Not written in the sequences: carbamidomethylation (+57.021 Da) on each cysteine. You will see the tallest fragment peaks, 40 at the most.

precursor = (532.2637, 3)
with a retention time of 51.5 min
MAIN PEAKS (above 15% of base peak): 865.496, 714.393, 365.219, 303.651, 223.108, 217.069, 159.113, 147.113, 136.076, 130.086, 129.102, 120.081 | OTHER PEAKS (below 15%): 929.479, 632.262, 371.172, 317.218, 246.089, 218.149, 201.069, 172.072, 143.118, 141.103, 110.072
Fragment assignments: 147.113 -> y1, 317.218 -> y3, 159.113 -> y3++, 714.393 -> y6, 929.479 -> y8, 246.089 -> b2, 129.102 -> y1-H2O, 130.086 -> y1-NH3, 172.072 -> int(NG), 110.072 -> Imm-H, 136.076 -> Imm-Y
Assignment: MNGLSYSQLM(+15.99)HGLK [fairly confident]
Mods: oxidation on M10
Formula: C68H111N19O21S2
Intensity explained: 60%
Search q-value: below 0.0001
Protein match: Large ribosomal subunit protein bL20 (rplT, Q8DV20)
Position in protein: 71-84
Species: Streptococcus mutans
Neutral mass: 1593.769 Da
Order taken from the database: M1-N2, G3-Y6, S7-Q8, L9-H11, G12-L13

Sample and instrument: In terms of species, the sample is from Streptococcus mutans serotype C. Recorded for this sample: material: cytoplasmic membrane; medium: Terleckyj defined medium; genotype: sfp deletion. Proteins were proteolysed with trypsin. The peptides were measured on Q Exactive HF.